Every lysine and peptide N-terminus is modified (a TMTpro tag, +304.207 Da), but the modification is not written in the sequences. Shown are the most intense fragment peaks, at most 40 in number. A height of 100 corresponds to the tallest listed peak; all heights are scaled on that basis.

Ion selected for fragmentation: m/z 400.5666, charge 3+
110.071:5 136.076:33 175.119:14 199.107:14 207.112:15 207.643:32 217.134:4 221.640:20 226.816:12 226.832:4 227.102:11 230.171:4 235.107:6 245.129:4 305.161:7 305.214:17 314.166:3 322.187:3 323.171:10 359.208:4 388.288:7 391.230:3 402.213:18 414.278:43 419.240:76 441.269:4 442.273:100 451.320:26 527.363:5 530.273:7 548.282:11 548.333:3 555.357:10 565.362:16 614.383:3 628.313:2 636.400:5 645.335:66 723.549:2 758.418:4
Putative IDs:
- HLPEPFR [0.99]
PTMs: only the fixed ones | Precursor mass error: -0.3 ppm | Intensity explained: 72% | Backbone bonds with an ion: 6 of 6 | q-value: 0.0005 | Neutral mass: 1198.678 Da | Residues the ladder does not order: none
Peak identities:
- b(1), 442.273
- y(3), 419.240
- y(5), 645.335
- a(1), 414.278
- b(1)^2+, 221.640
- y(3)-NH3, 402.213
- intact tag, 305.214
- int. PE-CO, 199.107
- y(1), 175.119
- y(4), 548.282
- int. PE, 227.102
- b(2), 555.357
- y(5)^2+, 323.171
- y(2)-NH3, 305.161
- y(4)-H2O, 530.273
- a(2), 527.363
- immonium H, 110.071
- y(6), 758.418
- int. PF-CO, 217.134
- int. PF, 245.129
- y(2), 322.187
- b(4)^2+, 391.230
- y(5)-H2O^2+, 314.166
- y(5)-NH3, 628.313

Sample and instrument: The protein sample was treated with trypsin for digestion. The mass spectrometer used for acquisition was Orbitrap Fusion Lumos.